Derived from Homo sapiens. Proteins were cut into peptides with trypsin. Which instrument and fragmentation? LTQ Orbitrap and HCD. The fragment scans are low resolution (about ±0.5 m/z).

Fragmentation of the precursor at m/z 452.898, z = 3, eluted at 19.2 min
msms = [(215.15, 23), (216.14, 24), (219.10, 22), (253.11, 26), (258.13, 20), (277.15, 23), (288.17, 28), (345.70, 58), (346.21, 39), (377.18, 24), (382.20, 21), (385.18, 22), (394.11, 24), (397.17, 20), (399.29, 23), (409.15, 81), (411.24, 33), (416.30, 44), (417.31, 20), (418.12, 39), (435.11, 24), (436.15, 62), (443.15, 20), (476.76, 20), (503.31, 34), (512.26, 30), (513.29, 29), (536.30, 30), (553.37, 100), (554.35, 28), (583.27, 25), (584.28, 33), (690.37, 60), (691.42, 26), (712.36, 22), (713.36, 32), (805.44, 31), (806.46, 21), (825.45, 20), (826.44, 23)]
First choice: FADAFDHHKLR - 0.99
Mods: none
Elemental formula: C62H89N19O16
Species: Homo sapiens
Observed mass: 1355.672 Da
Stretches of unproven order: F1-A2, L10-R11
Explained peaks: 219.10 -> b2 | 288.17 -> y2 | 345.70 -> y5(2+) | 377.18 -> a4 | 399.29 -> y3-17 | 416.30 -> y3 | 476.76 -> y7(2+) | 512.26 -> y8(2+) | 536.30 -> y4-17 | 553.37 -> y4 | 554.35 -> y4+i | 690.37 -> y5 | 691.42 -> y5+i | 805.44 -> y6 | 806.46 -> y6+i